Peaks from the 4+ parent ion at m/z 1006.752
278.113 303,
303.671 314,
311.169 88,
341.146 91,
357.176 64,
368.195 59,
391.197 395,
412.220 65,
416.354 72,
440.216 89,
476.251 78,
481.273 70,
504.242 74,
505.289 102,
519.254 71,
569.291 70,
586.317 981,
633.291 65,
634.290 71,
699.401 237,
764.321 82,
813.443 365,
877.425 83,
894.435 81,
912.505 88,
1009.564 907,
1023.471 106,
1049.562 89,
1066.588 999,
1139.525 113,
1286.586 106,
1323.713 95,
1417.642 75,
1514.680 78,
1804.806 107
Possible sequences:
#1 NYLGADFLEPANEEEAREIFSASFGSLGPVNLPENVK - very likely
Modified residues: none
Formula: C180H271N45O60
Matched intensity: 77%
Bonds covered: 12 of 36
Species: Streptococcus mutans
Precursor neutral mass: 4022.979 Da
Ions assigned:
278.113,b2
311.169,internal PVN
341.146,internal PEN
357.176,internal LGAD
391.197,b3
505.289,y9++
519.254,b5
569.291,y5-NH3
586.317,y5
699.401,y6
764.321,b7-NH3
813.443,y7
894.435,b8
912.505,y8
1009.564,y9
1023.471,b9
1049.562,y10-NH3
1066.588,y10
1323.713,y13

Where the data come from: Source organism: Streptococcus mutans serotype C. Experimental condition: material: cytoplasmic membrane; medium: Terleckyj defined medium; genotype: wild type. Digest: trypsin. Source instrument: Q Exactive HF.